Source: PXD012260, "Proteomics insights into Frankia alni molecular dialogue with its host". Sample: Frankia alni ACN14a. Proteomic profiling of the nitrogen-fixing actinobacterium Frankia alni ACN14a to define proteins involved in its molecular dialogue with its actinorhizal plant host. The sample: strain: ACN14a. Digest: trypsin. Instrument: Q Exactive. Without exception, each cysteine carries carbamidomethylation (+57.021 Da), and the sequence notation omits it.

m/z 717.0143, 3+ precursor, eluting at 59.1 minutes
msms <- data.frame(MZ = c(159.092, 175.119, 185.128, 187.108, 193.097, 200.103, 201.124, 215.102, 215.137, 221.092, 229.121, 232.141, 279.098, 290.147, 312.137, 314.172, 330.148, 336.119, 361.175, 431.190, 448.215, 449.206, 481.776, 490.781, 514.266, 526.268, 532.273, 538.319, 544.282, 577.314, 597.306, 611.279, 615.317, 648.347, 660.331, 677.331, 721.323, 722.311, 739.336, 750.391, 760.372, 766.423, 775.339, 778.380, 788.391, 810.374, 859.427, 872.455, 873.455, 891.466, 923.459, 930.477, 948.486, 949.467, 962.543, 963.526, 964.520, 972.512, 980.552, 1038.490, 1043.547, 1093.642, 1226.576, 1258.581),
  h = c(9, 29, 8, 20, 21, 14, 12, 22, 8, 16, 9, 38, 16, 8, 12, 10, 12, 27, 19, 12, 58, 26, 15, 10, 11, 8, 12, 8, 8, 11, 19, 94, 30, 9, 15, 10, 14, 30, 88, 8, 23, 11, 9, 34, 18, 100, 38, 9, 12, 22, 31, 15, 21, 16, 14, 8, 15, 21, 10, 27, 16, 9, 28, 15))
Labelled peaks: 175.12 y1 +R | 232.14 y2 +G | 448.22 y4 +SE | 611.28 y5 +Y | 739.34 y6 +Q | 810.37 y7 +A | 923.46 y8 +L | 1038.49 y9 +D | 1258.58 y11 +GY | 330.15 b3 +TPM | 544.28 b5 +TL | 615.32 b6 +A | 778.38 b7 +Y | 891.47 b8 +L | 948.49 b9 +G | 1226.58 b11 +YD | 721.32 y6-H2O | 722.31 y6-NH3 | 677.33 y12-H2O 2+ | 312.14 b3-H2O | 526.27 b5-H2O | 597.31 b6-H2O | 760.37 b7-H2O | 873.46 b8-H2O | 930.48 b9-H2O | 185.13 internal LA | 193.10 internal GY-CO | 200.10 internal AQ | 201.12 internal DL-CO | 215.14 internal TL | 221.09 internal GY | 229.12 internal DL | 279.10 internal YD | 336.12 internal GYD | 449.21 internal LGYD | 514.27 internal PMTLA
Peptide: TPMTLAYLGYDLAQYSEGR (prob. 0.99)
Modifications: none | Molecular formula: C96H145N23O31S | Share of listed intensity explained: 71% | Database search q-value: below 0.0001 | Organism: Frankia alni | Measured neutral mass: 2148.021 Da